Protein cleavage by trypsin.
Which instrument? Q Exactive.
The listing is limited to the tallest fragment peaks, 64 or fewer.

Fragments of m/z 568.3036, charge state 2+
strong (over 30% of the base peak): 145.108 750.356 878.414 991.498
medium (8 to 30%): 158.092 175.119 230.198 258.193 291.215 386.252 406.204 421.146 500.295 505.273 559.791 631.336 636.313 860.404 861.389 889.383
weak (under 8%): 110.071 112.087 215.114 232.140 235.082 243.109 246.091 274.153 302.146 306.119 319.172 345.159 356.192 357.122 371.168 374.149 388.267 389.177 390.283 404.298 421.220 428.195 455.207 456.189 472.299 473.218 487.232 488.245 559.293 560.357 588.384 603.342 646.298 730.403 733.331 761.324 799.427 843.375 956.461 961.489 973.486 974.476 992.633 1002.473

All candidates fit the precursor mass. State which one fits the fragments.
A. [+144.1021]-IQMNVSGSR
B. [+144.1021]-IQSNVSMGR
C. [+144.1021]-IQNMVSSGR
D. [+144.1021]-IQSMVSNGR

Best fit: C
The b and y ions that match come to 11 for A, 7 for B, 14 for C and 7 for D.

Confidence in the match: high
Identified fragments:
112.087	imm(R-NH3)
145.108	intact tag
158.092	y_1-NH3+
175.119	y_1+
215.114	y_2-NH3+
230.198	a_1+
232.140	y_2+
243.109	internal-QN
246.091	internal-NM
258.193	b_1+
302.146	y_3-NH3+
319.172	y_3+
345.159	internal-NMV
374.149	internal-QNM
386.252	b_2+
389.177	y_4-NH3+
406.204	y_4+
472.299	a_3+
473.218	internal-QNMV
488.245	y_5-NH3+
500.295	b_3+
505.273	y_5+
559.293	prec-H2O++
559.791	prec-NH3++
603.342	a_4+
631.336	b_4+
636.313	y_6+
730.403	b_5+
733.331	y_7-NH3+
750.356	y_7+
799.427	b_6-H2O+
860.404	y_8-H2O+
861.389	y_8-NH3+
878.414	y_8+
961.489	b_8+